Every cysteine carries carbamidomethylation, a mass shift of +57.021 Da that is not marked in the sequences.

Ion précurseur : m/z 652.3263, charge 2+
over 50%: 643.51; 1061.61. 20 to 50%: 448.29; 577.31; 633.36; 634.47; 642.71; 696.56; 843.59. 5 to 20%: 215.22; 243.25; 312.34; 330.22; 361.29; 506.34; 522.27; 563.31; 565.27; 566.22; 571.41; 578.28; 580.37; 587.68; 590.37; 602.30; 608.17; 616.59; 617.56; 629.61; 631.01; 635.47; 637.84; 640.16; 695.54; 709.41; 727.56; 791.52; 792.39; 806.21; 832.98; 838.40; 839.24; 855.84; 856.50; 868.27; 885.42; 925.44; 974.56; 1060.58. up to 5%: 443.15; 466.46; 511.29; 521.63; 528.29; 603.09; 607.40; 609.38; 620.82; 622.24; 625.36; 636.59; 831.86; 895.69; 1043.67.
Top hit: IESMFLESWR(+6)
Confidence: leaning
Lower-ranked matches: none in contention
Peak annotations: a2 215.22 | b2 243.25 | b3-H2O 312.34 | b3 330.22 | y4-H2O 565.27 | a5 580.37 | b5-H2O 590.37 | precursor-H2O++ 643.51 | y5 696.56 | y6 843.59 | y7 974.56 | y8-H2O 1043.67 | y8 1061.61

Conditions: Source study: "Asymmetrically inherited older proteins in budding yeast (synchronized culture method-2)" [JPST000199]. The sample is from Saccharomyces cerevisiae. The study seeks yeast proteins whose older copies are preferentially retained by mother cells at division, which may contribute to replicative aging. Virgin G1 cells were grown through one synchronized cycle while newly synthesized proteins were labelled with stable-isotope amino acids; mother and daughter cells were then separated and their proteomes analysed in three datasets, each fractionated. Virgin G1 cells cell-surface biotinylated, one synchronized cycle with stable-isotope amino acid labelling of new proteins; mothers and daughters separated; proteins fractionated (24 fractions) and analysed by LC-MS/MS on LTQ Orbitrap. Recorded for this sample: run type: fraction series; material: mother cells; time: one synchronized cell cycle from virgin G1 cells; fraction: 4. Cleavage enzyme: trypsin. The spectra were recorded on LTQ Orbitrap. Expect fragment mass errors of up to 0.5 m/z.